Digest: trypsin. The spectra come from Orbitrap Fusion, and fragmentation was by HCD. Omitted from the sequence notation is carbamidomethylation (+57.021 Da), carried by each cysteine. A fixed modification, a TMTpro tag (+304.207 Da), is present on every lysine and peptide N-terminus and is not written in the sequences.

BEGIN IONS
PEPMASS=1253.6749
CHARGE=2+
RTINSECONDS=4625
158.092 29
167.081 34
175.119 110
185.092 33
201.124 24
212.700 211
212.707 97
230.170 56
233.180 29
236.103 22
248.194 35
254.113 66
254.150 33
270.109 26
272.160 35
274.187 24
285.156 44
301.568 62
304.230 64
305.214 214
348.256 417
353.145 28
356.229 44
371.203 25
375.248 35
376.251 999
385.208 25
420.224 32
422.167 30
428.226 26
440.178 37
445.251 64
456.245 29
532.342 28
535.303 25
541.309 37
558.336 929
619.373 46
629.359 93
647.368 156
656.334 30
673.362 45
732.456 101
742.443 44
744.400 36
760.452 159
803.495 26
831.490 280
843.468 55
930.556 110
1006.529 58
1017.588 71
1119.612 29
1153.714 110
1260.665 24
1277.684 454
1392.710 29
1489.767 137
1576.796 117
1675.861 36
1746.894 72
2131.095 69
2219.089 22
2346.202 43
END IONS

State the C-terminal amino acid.
Arginine, written R.

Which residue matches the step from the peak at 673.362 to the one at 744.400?
Spacing 71.038 -> alanine (A), residue mass 71.037.

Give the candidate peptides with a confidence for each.
APSSLAVSPDGTLYVADLGNVR (prob. 99%)

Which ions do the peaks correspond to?
y1-NH3 158.092
int PS-H2O 167.081
y1 175.119
int PS 185.092
int SL 201.124
int SLA-H2O 254.150
int PDG 270.109
int SLA 272.160
y2 274.187
int LGN 285.156
whole tag 305.214
a1 348.256
y3-NH3 371.203
b1 376.251
int PSSL 385.208
y4-NH3 428.226
y4 445.251
int PSSLA 456.245
a3 532.342
y5-NH3 541.309
y5 558.336
a4 619.373
b4-H2O 629.359
b4 647.368
y6-NH3 656.334
y6 673.362
a5 732.456
b5-H2O 742.443
y7 744.400
b5 760.452
a6 803.495
b6 831.490
y8 843.468
b7 930.556
y9 1006.529
b8 1017.588
y10 1119.612
y12-NH3 1260.665
y12 1277.684
y13 1392.710
y14 1489.767
y15 1576.796
y16 1675.861
y17 1746.894
y21 2131.095